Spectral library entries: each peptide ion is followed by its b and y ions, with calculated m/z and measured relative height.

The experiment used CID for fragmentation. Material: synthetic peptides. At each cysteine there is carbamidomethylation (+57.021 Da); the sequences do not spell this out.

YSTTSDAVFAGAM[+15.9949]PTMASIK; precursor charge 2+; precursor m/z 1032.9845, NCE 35
	[347.229, 3] = y3
	[352.150, 1] = b3
	[418.266, 3] = y4
	[453.198, 1] = b4
	[540.230, 1] = b5
	[547.273, 1] = y11++
	[549.307, 2] = y5
	[650.354, 1] = y6
	[655.257, 3] = b6
	[670.341, 1] = y13++
	[705.860, 1] = y14++
	[726.294, 3] = b7
	[747.407, 50] = y7
	[763.373, 1] = y15++
	[806.889, 1] = y16++
	[825.362, 11] = b8
	[857.413, 1] = y17++
	[894.442, 28] = y8
	[907.937, 1] = y18++
	[951.453, 1] = y19++
	[965.479, 17] = y9
	[972.431, 9] = b9
	[1022.501, 69] = y10
	[1043.468, 4] = b10
	[1093.538, 55] = y11
	[1100.490, 5] = b11
	[1171.527, 10] = b12
	[1240.606, 100] = y12
	[1318.562, 25] = b13
	[1339.675, 19] = y13
	[1410.712, 8] = y14
	[1415.615, 1] = b14
	[1516.662, 2] = b15
	[1525.739, 6] = y15
	[1612.771, 4] = y16
	[1647.703, 4] = b16
	[1713.819, 1] = y17
	[1718.740, 6] = b17
	[1805.772, 3] = b18
	[1814.866, 1] = y18
	[1918.856, 3] = b19

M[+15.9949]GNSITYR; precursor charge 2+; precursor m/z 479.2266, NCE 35
	[175.119, 19] = y1
	[205.064, 26] = b2
	[319.107, 21] = b3
	[320.177, 4] = y5++
	[338.182, 27] = y2
	[377.198, 3] = y6++
	[406.139, 18] = b4
	[439.230, 100] = y3
	[519.223, 9] = b5
	[552.314, 36] = y4
	[620.271, 4] = b6
	[639.346, 58] = y5
	[753.389, 28] = y6
	[783.334, 3] = b7
	[810.410, 17] = y7

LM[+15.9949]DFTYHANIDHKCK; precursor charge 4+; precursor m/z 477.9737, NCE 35
	[147.113, 1] = y1
	[154.075, 1] = y2++
	[191.437, 1] = y4+++
	[218.123, 1] = y3++
	[261.127, 22] = b2
	[267.474, 1] = y6+++
	[286.652, 99] = y4++
	[307.143, 5] = y2
	[329.168, 1] = y8+++
	[344.166, 3] = y5++
	[374.854, 14] = y9+++
	[376.154, 8] = b3
	[400.708, 13] = y6++
	[429.208, 12] = y10+++
	[435.238, 13] = y3
	[457.729, 77] = y7++
	[492.219, 3] = b12+++
	[493.248, 19] = y8++
	[498.218, 5] = b8++
	[511.914, 27] = y12+++
	[523.222, 6] = b4
	[534.917, 6] = b13+++
	[555.240, 8] = b9++
	[561.777, 22] = y9++
	[572.297, 24] = y4
	[588.261, 13] = b14+++
	[599.268, 100] = y14+++
	[611.782, 5] = b10++
	[624.270, 9] = b5
	[643.309, 18] = y10++
	[669.295, 69] = b11++
	[687.324, 4] = y5
	[737.825, 2] = b12++
	[767.367, 10] = y12++
	[787.333, 4] = b6
	[800.408, 2] = y6
	[801.872, 1] = b13++
	[824.880, 1] = y13++
	[898.398, 1] = y14++
	[914.451, 1] = y7
	[924.392, 1] = b7
	[985.488, 1] = y8
	[995.429, 1] = b8
	[1109.472, 1] = b9
	[1122.547, 1] = y9

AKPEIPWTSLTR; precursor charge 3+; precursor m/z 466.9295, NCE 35
	[175.119, 4] = y1
	[195.129, 1] = y3++
	[200.139, 57] = b2
	[238.645, 8] = y4++
	[270.163, 3] = b5++
	[276.167, 21] = y2
	[289.169, 33] = y5++
	[297.192, 1] = b3
	[318.689, 14] = b6++
	[382.208, 4] = y6++
	[389.251, 35] = y3
	[411.729, 51] = b7++
	[426.235, 7] = b4
	[430.735, 90] = y7++
	[462.253, 1] = b8++
	[476.283, 100] = y4
	[487.277, 5] = y8++
	[505.769, 14] = b9++
	[539.319, 75] = b5
	[562.311, 7] = b10++
	[577.330, 77] = y5
	[600.325, 88] = y10++
	[612.835, 4] = b11++
	[636.372, 24] = b6
	[664.372, 2] = y11++
	[763.410, 10] = y6
	[822.451, 20] = b7
	[860.462, 3] = y7
	[923.499, 7] = b8
	[973.547, 1] = y8
	[1010.531, 1] = b9

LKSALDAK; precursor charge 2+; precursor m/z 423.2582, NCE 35
	[147.113, 5] = y1
	[218.150, 43] = y2
	[242.186, 24] = b2
	[257.173, 1] = b5++
	[259.153, 1] = y5++
	[314.687, 1] = b6++
	[329.218, 2] = b3
	[333.177, 2] = y3
	[350.205, 22] = b7++
	[366.716, 9] = y7++
	[446.261, 2] = y4
	[513.340, 2] = b5
	[517.298, 6] = y5
	[604.330, 100] = y6
	[628.366, 53] = b6
	[699.404, 9] = b7
	[732.425, 5] = y7

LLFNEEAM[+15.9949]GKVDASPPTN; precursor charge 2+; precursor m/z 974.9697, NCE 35
	[331.161, 4] = y3
	[374.244, 1] = b3
	[428.214, 71] = y4
	[488.287, 1] = b4
	[493.251, 1] = y10++
	[515.246, 12] = y5
	[566.769, 1] = y11++
	[575.284, 1] = b10++
	[586.283, 2] = y6
	[602.287, 1] = y12++
	[617.329, 1] = b5
	[666.809, 1] = y13++
	[682.332, 1] = b12++
	[701.310, 4] = y7
	[731.330, 1] = y14++
	[746.372, 2] = b6
	[761.366, 2] = b14++
	[788.351, 2] = y15++
	[800.378, 8] = y8
	[809.893, 2] = b15++
	[817.409, 3] = b7
	[858.419, 2] = b16++
	[861.886, 7] = y16++
	[908.943, 9] = b17++
	[918.428, 2] = y17++
	[928.473, 3] = y9
	[964.444, 3] = b8
	[985.495, 5] = y10
	[1021.466, 2] = b9
	[1132.530, 5] = y11
	[1149.561, 8] = b10
	[1203.567, 5] = y12
	[1248.629, 9] = b11
	[1332.610, 4] = y13
	[1363.656, 6] = b12
	[1434.693, 20] = b13
	[1461.653, 1] = y14
	[1521.725, 100] = b14
	[1575.696, 1] = y15
	[1618.778, 2] = b15
	[1715.831, 1] = b16

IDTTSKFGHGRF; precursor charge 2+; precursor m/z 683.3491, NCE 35
	[229.118, 1] = b2
	[322.187, 2] = y2
	[330.166, 1] = b3
	[379.209, 13] = y3
	[424.730, 2] = y7++
	[431.214, 1] = b4
	[468.246, 5] = y8++
	[494.248, 1] = b9++
	[516.268, 8] = y4
	[518.246, 10] = b5
	[518.770, 10] = y9++
	[569.294, 100] = y10++
	[573.289, 31] = y5
	[600.810, 36] = b11++
	[626.807, 13] = y11++
	[646.341, 3] = b6
	[720.358, 43] = y6
	[793.409, 11] = b7
	[848.453, 11] = y7
	[850.430, 3] = b8
	[935.485, 12] = y8
	[987.489, 9] = b9
	[1036.532, 3] = y9
	[1044.511, 2] = b10
	[1137.580, 2] = y10
	[1252.607, 1] = y11

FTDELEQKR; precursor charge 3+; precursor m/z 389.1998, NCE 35
	[152.111, 1] = y2++
	[175.119, 2] = y1
	[216.140, 3] = y3++
	[249.123, 17] = b2
	[280.661, 1] = y4++
	[303.214, 1] = y2
	[337.203, 12] = y5++
	[364.150, 1] = b3
	[401.725, 11] = y6++
	[431.272, 2] = y3
	[459.238, 100] = y7++
	[493.193, 3] = b4
	[496.240, 1] = b8++
	[509.762, 95] = y8++
	[560.315, 1] = y4
	[606.277, 1] = b5
	[673.399, 1] = y5
	[735.320, 1] = b6
	[802.442, 1] = y6

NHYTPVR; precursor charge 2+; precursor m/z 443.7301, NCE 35
	[175.119, 7] = y1
	[252.109, 55] = b2
	[274.187, 1] = y2
	[307.140, 1] = b5++
	[318.179, 1] = y5++
	[371.240, 12] = y3
	[386.709, 32] = y6++
	[415.172, 24] = b3
	[472.288, 31] = y4
	[516.220, 5] = b4
	[613.273, 1] = b5
	[635.351, 100] = y5
	[712.341, 4] = b6
	[772.410, 1] = y6

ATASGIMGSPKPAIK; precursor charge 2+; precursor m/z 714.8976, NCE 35
	[244.129, 1] = b3
	[260.197, 3] = y2
	[331.161, 3] = b4
	[331.234, 3] = y3
	[388.183, 4] = b5
	[399.248, 2] = y8++
	[428.287, 38] = y4
	[501.258, 13] = b11++
	[501.267, 13] = b6
	[521.310, 5] = y10++
	[549.784, 12] = b12++
	[549.821, 12] = y11++
	[556.382, 4] = y5
	[585.303, 1] = b13++
	[593.337, 16] = y12++
	[628.855, 30] = y13++
	[632.307, 8] = b7
	[653.434, 44] = y6
	[679.379, 5] = y14++
	[689.329, 3] = b8
	[740.466, 27] = y7
	[776.361, 9] = b9
	[797.488, 87] = y8
	[873.413, 1] = b10
	[928.528, 100] = y9
	[1001.508, 9] = b11
	[1041.613, 11] = y10
	[1098.561, 17] = b12
	[1098.634, 17] = y11
	[1169.598, 5] = b13
	[1185.666, 7] = y12
	[1256.703, 3] = y13
	[1282.682, 21] = b14
	[1357.751, 1] = y14

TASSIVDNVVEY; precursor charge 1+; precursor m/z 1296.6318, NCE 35
	[410.192, 2] = y3
	[460.240, 1] = b5
	[509.261, 1] = y4
	[559.309, 4] = b6
	[623.304, 3] = y5
	[674.336, 9] = b7
	[738.330, 7] = y6
	[788.378, 9] = b8
	[837.399, 12] = y7
	[887.447, 97] = b9
	[950.483, 24] = y8
	[986.515, 63] = b10
	[1037.515, 3] = y9
	[1115.558, 100] = b11
	[1124.547, 8] = y10
	[1195.584, 1] = y11

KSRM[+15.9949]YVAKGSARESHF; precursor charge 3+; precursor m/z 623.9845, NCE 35
	[303.145, 7] = y2
	[372.235, 6] = b3
	[390.177, 17] = y3
	[391.205, 10] = b6++
	[417.199, 1] = y7++
	[426.723, 13] = b7++
	[445.709, 9] = y8++
	[490.771, 60] = b8++
	[509.757, 28] = y9++
	[519.220, 18] = y4
	[519.271, 18] = b4
	[519.282, 18] = b9++
	[545.275, 16] = y10++
	[594.810, 9] = y11++
	[598.316, 7] = b11++
	[675.321, 8] = y5
	[676.341, 1] = y12++
	[676.367, 1] = b12++
	[740.888, 62] = b13++
	[746.358, 11] = y6
	[749.859, 3] = y13++
	[781.403, 18] = b6
	[784.404, 22] = b14++
	[833.390, 21] = y7
	[852.440, 42] = b7
	[852.934, 42] = b15++
	[871.426, 8] = y15++
	[890.411, 100] = y8
	[980.535, 1] = b8
	[1018.506, 8] = y9
	[1037.556, 2] = b9
	[1089.544, 8] = y10